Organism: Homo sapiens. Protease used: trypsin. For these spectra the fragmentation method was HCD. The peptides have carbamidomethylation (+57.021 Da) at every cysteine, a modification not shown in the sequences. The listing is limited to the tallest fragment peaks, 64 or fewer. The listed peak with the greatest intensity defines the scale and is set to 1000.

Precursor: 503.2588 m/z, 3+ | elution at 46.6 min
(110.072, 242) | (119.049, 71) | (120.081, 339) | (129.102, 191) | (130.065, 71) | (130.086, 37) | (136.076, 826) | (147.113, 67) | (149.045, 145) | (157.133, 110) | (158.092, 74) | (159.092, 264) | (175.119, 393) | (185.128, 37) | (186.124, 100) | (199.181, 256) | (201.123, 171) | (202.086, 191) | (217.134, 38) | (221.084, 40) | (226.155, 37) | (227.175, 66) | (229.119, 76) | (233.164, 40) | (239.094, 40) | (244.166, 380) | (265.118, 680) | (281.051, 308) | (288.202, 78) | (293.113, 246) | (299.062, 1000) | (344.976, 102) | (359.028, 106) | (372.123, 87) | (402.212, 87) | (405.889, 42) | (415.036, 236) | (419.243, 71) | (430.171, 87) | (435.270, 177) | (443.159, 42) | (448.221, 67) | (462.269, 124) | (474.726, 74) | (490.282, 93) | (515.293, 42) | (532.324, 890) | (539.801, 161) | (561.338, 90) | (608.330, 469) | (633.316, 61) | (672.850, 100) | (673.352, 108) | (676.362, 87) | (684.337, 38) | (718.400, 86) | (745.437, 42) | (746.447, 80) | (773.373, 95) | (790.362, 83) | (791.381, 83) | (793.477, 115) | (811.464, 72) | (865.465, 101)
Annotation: y1 175.119, y2 288.202, y3 435.270, y4 532.324, y5 718.400, y6 865.465, y8++ 539.801, y9++ 608.330, y9+++ 405.889, y10++ 672.850, b2 293.113, b3 430.171, b6 790.362, y1-NH3 158.092, y4-NH3 515.293, a2 265.118, immonium H 110.072, immonium F 120.081, immonium Y 136.076, immonium W 159.092, y10++ M+1 673.352
Proposed sequence: YEHGRFWPFLR
Certainty: 0.99
Modified residues: none
Molecular formula: C74H98N20O15
Share of listed intensity explained: 51%
Backbone bonds with an ion: 9 of 10
Source protein: Polyamine deacetylase HDAC10 (HDAC10, Q969S8)
Protein positions: 197-207